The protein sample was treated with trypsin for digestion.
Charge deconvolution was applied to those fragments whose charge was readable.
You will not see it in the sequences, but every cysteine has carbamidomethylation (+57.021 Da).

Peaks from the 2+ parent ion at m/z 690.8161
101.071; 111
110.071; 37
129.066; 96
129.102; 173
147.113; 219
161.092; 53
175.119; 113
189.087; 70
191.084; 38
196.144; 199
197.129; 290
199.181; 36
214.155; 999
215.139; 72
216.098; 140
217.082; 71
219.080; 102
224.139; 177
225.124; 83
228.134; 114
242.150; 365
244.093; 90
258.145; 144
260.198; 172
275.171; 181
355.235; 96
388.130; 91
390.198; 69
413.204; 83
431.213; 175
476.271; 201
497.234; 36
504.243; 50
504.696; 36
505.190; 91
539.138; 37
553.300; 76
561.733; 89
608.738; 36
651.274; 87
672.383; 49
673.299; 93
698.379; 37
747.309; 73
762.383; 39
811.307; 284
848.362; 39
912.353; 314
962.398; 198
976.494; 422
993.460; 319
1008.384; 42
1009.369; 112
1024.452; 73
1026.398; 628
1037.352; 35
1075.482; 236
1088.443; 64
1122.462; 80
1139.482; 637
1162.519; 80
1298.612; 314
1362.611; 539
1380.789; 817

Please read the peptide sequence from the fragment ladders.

For the precursor at m/z 690.8161 in charge state 2+, the neutral mass is 1379.618 Da.

Starting from water plus a proton (19.018), the y series reads from the C-terminus:
y1 147.113: +128.095 = K
y2 275.171: +128.058 = Q
y3 390.198: +115.027 = D
y4 504.243: +114.045 = N
y5 651.274: +147.031 = M(+15.99)
y6 811.307: +160.033 = C(+57.02)
y7 912.353: +101.046 = T
y8 1026.398: +114.045 = N
y9 1139.482: +113.084 = L/I
Intact peptide (MH+) less the final y ion: 241.14 = a gap (could be L/I + Q, in either order)

Reading the b ions from the N-terminus, with a proton (1.007) as the start:
b2 242.150: +241.143 = a gap (could be L/I + Q, in either order)
b3 355.235: +113.085 = L/I

Partial sequence: <gap 241.143>LNTCM[Oxidation]NDQK. Leu and Ile weigh the same, so both are written L.

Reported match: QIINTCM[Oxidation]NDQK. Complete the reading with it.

241.143 = QI (calculated 241.143)
Calculated mass 1379.617 Da; observed 1379.618 Da.

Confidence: 99%
Fragment ions: 147.113 [y1 +K], 275.171 [y2 +Q], 390.198 [y3 +D], 504.243 [y4 +N], 651.274 [y5 +M[Oxidation]], 811.307 [y6 +C], 912.353 [y7 +T], 1026.398 [y8 +N], 1139.482 [y9 +I], 242.150 [b2 +QI], 355.235 [b3 +I], 129.102 [y1-H2O], 258.145 [y2-NH3], 747.309 [y6-CH4SO], 848.362 [y7-CH4SO], 962.398 [y8-CH4SO], 1008.384 [y8-H2O], 1009.369 [y8-NH3], 504.696 [y8-H2O++], 505.190 [y8-NH3++], 1075.482 [y9-CH4SO], 1122.462 [y9-NH3], 561.733 [y9-NH3++], 224.139 [b2-H2O], 225.124 [b2-NH3], 553.300 [b5-NH3], 1088.443 [b9-H2O], 101.071 [a1], 214.155 [a2], 216.098 [int(NT)], 228.134 [int(IN)], 244.093 [int(DQ)]